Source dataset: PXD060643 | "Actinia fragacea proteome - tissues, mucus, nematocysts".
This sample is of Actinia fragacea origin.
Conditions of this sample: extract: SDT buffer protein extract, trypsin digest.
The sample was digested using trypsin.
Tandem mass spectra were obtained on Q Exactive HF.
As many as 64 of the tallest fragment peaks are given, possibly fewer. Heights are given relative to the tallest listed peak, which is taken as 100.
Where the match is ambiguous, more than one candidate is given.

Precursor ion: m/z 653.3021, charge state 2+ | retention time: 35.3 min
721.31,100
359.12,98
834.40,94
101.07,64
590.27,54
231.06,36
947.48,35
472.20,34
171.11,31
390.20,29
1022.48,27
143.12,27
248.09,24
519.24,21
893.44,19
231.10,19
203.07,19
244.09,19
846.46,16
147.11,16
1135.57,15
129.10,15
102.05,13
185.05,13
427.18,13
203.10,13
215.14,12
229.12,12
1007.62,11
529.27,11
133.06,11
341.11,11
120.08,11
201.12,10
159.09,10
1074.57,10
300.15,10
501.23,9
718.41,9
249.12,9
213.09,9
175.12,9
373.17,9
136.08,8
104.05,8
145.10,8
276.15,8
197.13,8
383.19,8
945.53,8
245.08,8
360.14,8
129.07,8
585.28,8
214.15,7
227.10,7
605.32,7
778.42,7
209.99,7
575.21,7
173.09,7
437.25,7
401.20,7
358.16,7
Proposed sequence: DDQLLMAENEK
Chance of being right: 99%
Precursor mass error: -1.7 ppm
Backbone bonds with an ion: 9 of 10
Protein: Rootletin-like isoform X1 (LOC116290534, A0A6P8HCS5)
Residues: 1096-1106
Measured neutral mass: 1304.590 Da
Assignments: [(721.31, "y6"), (359.12, "b3"), (834.40, "y7"), (101.07, "imm. Q"), (590.27, "y5"), (231.06, "b2"), (947.48, "y8"), (472.20, "b4"), (390.20, "y3"), (519.24, "y4"), (203.07, "a2"), (244.09, "DQ internal"), (147.11, "y1"), (129.10, "y1-H2O"), (102.05, "imm. E"), (529.27, "y9-H2O^2"), (341.11, "b3-H2O"), (501.23, "y4-H2O"), (373.17, "y3-NH3"), (104.05, "imm. M"), (276.15, "y2"), (585.28, "b5")]